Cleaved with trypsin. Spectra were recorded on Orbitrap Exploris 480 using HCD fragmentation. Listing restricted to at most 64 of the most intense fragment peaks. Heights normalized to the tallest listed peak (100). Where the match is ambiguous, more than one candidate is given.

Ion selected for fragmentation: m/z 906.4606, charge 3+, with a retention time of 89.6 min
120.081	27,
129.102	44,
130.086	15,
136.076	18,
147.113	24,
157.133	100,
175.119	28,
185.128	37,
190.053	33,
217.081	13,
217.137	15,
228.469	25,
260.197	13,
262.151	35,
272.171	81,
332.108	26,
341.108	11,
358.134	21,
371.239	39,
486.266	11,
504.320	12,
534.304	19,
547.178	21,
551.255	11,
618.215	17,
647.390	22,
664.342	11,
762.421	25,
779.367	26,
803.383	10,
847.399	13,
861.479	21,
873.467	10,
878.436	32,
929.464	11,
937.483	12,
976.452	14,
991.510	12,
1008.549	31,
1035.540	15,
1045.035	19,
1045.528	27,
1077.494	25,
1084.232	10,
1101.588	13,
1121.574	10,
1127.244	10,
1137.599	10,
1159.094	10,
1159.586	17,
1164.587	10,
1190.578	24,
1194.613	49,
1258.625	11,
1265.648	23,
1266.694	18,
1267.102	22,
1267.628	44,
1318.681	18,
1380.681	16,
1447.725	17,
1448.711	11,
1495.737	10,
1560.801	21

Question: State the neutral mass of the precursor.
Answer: 2716.360 Da, found by subtracting 1.00728 from the m/z and multiplying the difference by 3.

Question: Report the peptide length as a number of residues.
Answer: It contains 24 residues.

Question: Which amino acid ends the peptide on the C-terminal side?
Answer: That is arginine (R).

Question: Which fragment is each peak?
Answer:
175.119  y1 +R
262.151  y2 +S
847.399  y7
976.452  y8 +E
1077.494  y9 +T
1190.578  y10 +L
1318.681  y11 +K
1447.725  y12 +E
1560.801  y13 +L
937.483  y16++ +EAI
1045.035  y18++ +SQ
1101.588  y19++ +L
1159.094  y20++ +D
1267.102  y22++ +SE
185.128  b2 +AI
1258.625  y22-NH3++
157.133  a2
332.108  int(SED)
1045.528  y18++ isotope
1159.586  y20++ isotope

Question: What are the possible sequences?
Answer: AISEDLSQEAILEKLTENGLWDSR (0.99)

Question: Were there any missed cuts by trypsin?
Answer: 1 missed, following K14.

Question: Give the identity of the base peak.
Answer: The peak at m/z 157.133 is the ion a2, which here means the first 2 residues (AI), charge 1+, minus CO.